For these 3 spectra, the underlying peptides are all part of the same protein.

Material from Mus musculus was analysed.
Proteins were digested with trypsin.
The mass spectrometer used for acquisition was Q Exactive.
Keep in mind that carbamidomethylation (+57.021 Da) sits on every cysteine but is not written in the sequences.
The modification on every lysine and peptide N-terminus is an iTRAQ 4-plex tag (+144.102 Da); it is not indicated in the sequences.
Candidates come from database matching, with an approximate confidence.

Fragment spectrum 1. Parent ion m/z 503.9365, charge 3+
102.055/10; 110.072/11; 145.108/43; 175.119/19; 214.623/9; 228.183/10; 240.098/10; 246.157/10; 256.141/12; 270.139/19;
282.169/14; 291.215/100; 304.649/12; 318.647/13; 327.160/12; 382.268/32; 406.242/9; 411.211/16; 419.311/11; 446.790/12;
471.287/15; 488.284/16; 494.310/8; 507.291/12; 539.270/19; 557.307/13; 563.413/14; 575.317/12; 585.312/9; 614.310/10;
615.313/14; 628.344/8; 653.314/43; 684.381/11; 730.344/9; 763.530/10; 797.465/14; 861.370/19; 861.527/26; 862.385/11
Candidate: TIESATQQTDK 0.99
Annotation:
y1: 291.215
intact tag: 145.108
b3: 488.284
b4-H2O: 557.307
b4: 575.317
y3: 507.291
b1: 246.157
Imm-E: 102.055
y2: 406.242
b5-H2O: 628.344

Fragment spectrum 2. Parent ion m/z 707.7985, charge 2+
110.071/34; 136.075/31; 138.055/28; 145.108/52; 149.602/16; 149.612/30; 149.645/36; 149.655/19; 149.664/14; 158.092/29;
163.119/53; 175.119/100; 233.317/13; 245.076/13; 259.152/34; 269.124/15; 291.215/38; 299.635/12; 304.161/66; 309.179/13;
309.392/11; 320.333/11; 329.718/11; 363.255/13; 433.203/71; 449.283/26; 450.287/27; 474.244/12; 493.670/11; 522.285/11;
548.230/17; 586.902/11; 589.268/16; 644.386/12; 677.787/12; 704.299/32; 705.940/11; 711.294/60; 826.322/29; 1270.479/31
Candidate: NSQDDYDEER 0.99
Annotation:
y1: 175.119
y3: 433.203
y2: 304.161
y5: 711.294
intact tag: 145.108
b1: 259.152
b5: 704.299
Imm-Y: 136.075
y6: 826.322
y1-NH3: 158.092
y4: 548.230
b4: 589.268
internal-DE: 245.076
b3: 474.244

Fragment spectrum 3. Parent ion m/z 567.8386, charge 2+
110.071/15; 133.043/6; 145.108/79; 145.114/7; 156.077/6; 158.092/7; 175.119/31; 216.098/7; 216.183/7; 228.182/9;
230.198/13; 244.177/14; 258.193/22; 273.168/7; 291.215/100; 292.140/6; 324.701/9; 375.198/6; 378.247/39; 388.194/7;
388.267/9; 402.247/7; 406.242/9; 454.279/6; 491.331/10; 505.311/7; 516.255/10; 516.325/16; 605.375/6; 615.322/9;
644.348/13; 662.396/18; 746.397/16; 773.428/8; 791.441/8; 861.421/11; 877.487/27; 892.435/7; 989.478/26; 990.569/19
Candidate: ISQGNISK 0.99
Annotation:
y1: 291.215
intact tag: 145.108
y2: 378.247
y7: 877.487
b1: 258.193
y5: 662.396
b5: 644.348
a1: 230.198
y3: 491.331
y6-NH3: 773.428
internal-SQ: 216.098
y4: 605.375

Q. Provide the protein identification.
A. Signal recognition particle subunit SRP72 (Srp72, F8VQC1).

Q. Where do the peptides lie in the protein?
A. TIESATQQTDK (100-110), NSQDDYDEER (138-147), ISQGNISK (384-391).

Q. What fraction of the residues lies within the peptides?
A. 4% of the protein: 29 of 671 residues.